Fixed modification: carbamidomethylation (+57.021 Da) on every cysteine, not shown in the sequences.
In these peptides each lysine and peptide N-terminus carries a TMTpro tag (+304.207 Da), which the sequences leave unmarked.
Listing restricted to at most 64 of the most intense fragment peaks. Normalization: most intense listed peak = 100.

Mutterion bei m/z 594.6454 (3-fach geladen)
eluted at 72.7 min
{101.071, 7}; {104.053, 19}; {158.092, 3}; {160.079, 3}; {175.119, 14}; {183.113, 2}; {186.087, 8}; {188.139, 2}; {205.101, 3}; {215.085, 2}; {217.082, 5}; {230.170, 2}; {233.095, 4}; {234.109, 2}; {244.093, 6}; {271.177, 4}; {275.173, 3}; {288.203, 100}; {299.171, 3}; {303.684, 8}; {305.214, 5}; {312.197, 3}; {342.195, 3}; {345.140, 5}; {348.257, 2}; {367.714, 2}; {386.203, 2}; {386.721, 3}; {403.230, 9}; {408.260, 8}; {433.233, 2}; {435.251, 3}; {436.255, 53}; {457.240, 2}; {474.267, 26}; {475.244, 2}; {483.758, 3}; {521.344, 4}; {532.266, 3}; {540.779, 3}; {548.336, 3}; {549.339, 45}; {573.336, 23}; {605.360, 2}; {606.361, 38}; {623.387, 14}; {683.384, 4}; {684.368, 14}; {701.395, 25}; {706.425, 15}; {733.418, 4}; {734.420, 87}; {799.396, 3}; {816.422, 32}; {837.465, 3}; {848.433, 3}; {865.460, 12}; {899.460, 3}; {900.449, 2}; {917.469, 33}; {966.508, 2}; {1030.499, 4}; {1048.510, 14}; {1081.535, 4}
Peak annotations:
- 175.119: y1
- 288.203: y2
- 403.230: y3
- 474.267: y4
- 573.336: y5
- 701.395: y6
- 816.422: y7
- 917.469: y8
- 1048.510: y9
- 436.255: b1
- 549.339: b2
- 606.361: b3
- 734.420: b4
- 865.460: b5
- 966.508: b6
- 1081.535: b7
- 158.092: y1-NH3
- 271.177: y2-NH3
- 386.203: y3-NH3
- 457.240: y4-NH3
- 683.384: y6-H2O
- 684.368: y6-NH3
- 342.195: y6-H2O(2+)
- 799.396: y7-NH3
- 899.460: y8-H2O
- 900.449: y8-NH3
- 1030.499: y9-H2O
- 848.433: b5-NH3
- 408.260: a1
- 521.344: a2
- 706.425: a4
- 837.465: a5
- 186.087: int GQ
- 205.101: int MT-CO
- 215.085: int MT-H2O
- 217.082: int TD
- 233.095: int MT
- 244.093: int DQ
- 299.171: int LGQ
- 345.140: int TDQ
- 101.071: immonium Q
- 104.053: immonium M
- 305.214: cleaved tag
Proposed peptide: MLGQMTDQVADLR (99%)
Modifications: only the fixed ones
Formula: C68[13C]7H129N19[15N]2O24S2
Precursor mass error: +0.4 ppm
Intensity explained: 90%
Bond coverage: 12 of 12
From protein: Vinculin (Vcl, Q64727)
Species: Mus musculus
Precursor neutral mass: 1780.914 Da
Order taken from the database: none

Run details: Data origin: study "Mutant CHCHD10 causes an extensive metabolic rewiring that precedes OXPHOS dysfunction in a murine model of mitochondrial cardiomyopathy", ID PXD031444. Sample source (organism): Mus musculus. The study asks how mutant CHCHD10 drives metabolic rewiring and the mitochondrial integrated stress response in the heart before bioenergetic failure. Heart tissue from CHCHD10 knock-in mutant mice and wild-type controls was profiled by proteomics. Sample conditions: material: heart. enzyme=trypsin. Note that the data were acquired on Orbitrap Fusion Lumos with HCD fragmentation.